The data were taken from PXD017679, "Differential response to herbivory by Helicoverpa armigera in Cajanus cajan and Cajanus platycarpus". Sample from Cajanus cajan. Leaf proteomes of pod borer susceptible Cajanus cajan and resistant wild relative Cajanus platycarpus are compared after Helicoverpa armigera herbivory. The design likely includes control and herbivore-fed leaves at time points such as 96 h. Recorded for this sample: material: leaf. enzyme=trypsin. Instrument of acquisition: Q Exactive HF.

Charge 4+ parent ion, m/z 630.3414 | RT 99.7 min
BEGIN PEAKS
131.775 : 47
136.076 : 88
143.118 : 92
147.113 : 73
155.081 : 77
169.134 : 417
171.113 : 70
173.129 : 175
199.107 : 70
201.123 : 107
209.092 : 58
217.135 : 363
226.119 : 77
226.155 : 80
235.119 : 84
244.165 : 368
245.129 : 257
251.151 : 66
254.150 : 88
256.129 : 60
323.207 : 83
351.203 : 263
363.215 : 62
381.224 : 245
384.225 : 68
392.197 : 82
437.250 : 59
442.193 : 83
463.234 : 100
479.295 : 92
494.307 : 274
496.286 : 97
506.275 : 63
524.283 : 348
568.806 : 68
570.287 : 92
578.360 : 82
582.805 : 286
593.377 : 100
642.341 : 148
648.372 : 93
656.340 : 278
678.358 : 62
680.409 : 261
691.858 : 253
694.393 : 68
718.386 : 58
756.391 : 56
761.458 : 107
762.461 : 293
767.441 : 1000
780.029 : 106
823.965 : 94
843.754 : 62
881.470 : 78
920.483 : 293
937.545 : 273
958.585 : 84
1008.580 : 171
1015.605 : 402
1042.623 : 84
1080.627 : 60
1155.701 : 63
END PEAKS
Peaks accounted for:
767.441  y7
244.165  y2
494.307  y4
937.545  y9
351.203  internal PGPV
680.409  y6
381.224  y3
1008.580  y10
593.377  y5
463.234  internal PFFA
496.286  y10-NH3^2+
570.287  internal PTDQK
254.150  internal GPV
442.193  b5
392.197  internal PFF
226.155  y2-H2O
226.119  b3
147.113  y1
384.225  y7^2+
363.215  y3-H2O
437.250  internal SVLH
Proposed peptide: GAPTDQKPGPVPFFAAGISSVLHPK (fairly confident, 90%)
Precursor error: -0.6 ppm | Matched intensity: 40% | Backbone bonds with an ion: 11 of 24 | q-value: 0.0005 | Measured neutral mass: 2517.336 Da | Stretches of unproven order: G1-P3, T4-D5, Q6-A15, G17-I18